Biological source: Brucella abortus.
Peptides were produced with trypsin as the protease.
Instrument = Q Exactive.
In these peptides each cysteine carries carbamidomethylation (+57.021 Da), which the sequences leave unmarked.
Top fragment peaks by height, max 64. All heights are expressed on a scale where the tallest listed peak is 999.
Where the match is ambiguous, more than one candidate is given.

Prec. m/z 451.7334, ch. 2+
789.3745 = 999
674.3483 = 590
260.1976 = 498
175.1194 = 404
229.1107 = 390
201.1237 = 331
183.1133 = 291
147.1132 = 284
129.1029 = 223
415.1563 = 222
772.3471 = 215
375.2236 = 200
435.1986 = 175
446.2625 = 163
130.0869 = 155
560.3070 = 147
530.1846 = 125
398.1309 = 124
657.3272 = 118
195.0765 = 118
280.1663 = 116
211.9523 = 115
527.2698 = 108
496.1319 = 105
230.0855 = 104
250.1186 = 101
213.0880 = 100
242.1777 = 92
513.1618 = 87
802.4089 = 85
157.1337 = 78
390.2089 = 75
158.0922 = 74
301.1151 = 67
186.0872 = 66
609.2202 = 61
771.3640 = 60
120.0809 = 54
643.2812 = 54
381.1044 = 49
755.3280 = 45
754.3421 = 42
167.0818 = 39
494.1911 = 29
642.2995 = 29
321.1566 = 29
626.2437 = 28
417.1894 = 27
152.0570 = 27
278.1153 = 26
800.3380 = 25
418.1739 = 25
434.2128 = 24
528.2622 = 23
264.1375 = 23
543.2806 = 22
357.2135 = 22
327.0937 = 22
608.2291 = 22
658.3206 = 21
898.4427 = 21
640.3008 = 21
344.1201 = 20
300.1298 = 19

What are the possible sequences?
LDNNADLK
How sure: 0.99

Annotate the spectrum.
y(1)-H2O: 129.1029
y(1)-NH3: 130.0869
y(1): 147.1132
NA-CO internal: 158.0922
NA internal: 186.0872
a(2): 201.1237
y(2): 260.1976
NNA internal: 300.1298
NAD internal: 301.1151
DNN internal: 344.1201
y(3)-H2O: 357.2135
y(3): 375.2236
DNNA internal: 415.1563
y(4): 446.2625
y(5)-NH3: 543.2806
y(5): 560.3070
b(6)-NH3: 626.2437
y(6)-NH3: 657.3272
y(6): 674.3483
y(7)-H2O: 771.3640
y(7)-NH3: 772.3471
y(7): 789.3745